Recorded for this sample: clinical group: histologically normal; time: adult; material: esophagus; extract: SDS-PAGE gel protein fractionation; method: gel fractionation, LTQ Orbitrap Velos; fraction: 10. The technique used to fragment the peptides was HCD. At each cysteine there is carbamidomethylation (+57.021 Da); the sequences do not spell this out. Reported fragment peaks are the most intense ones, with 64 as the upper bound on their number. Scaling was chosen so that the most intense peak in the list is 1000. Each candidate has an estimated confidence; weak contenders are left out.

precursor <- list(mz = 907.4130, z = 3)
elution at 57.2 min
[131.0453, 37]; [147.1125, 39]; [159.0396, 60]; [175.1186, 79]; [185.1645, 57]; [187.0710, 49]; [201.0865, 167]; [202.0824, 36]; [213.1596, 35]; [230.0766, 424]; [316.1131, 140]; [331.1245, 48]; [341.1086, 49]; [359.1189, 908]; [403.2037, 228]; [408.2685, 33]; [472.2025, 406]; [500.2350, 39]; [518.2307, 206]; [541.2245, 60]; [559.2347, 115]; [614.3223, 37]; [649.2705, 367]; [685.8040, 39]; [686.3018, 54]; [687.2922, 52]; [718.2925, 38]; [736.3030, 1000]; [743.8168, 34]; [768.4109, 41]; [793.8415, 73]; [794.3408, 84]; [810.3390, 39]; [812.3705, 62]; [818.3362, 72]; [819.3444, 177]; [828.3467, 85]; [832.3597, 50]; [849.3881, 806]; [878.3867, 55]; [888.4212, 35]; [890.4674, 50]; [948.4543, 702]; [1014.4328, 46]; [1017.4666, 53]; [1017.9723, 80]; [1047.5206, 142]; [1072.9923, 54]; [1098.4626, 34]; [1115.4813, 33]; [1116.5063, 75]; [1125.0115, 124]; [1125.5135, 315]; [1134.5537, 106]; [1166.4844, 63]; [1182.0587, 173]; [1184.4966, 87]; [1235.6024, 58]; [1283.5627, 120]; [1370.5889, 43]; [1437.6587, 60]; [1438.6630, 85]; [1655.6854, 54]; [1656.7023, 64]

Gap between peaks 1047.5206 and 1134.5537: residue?
gap=87.0331; residue=serine (S); residue mass=87.0320

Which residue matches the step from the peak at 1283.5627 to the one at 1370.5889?
The difference is 87.0262, which corresponds to serine (S), residue mass 87.0320.

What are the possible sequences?
1. (carb)-DAELSQMQTHVSDTSVVLSMDNNR, 99%

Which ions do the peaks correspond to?
131.05 a1, 159.04 b1, 175.12 y1, 185.16 int. VL-CO, 201.09 int. AE, 202.08 a2, 213.16 int. VL, 230.08 b2, 331.12 a3, 341.11 b3-H2O, 359.12 b3, 403.20 y3, 472.20 b4, 518.23 y4, 541.22 b5-H2O, 559.23 b5, 649.27 y5, 685.80 b12++, 686.30 b12++ isotope, 687.29 b6, 718.29 y6-H2O, 736.30 y6, 793.84 b14++, 794.34 b14++ isotope, 818.34 b7, 828.35 b15-H2O++, 832.36 y7-NH3, 849.39 y7, 948.45 y8, 1017.47 y18++, 1017.97 y18++ isotope, 1047.52 y9, 1072.99 y19-NH3++, 1116.51 y20-NH3++, 1125.01 y20++, 1125.51 y20++ isotope, 1134.55 y10, 1166.48 b10-H2O, 1184.50 b10, 1235.60 y11, 1283.56 b11, 1370.59 b12, 1437.66 y13, 1438.66 y13 isotope, 1655.69 b15-H2O, 1656.70 b15-H2O isotope

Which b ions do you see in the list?
b1, b2, b3, b4, b5, b6, b7, b10, b11, b12 and b14.

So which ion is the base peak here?
m/z 736.3030 is identified as y6, representing the last 6 residues (SMDNNR), charge 1+.

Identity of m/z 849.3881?
The peak at m/z 849.3881 is y7: the last 7 residues (LSMDNNR), charge 1+.

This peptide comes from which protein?
Keratin, type II cytoskeletal 5 (KRT5, P13647), residues 308 to 331; the same sequence is also encoded elsewhere (other genes: 1).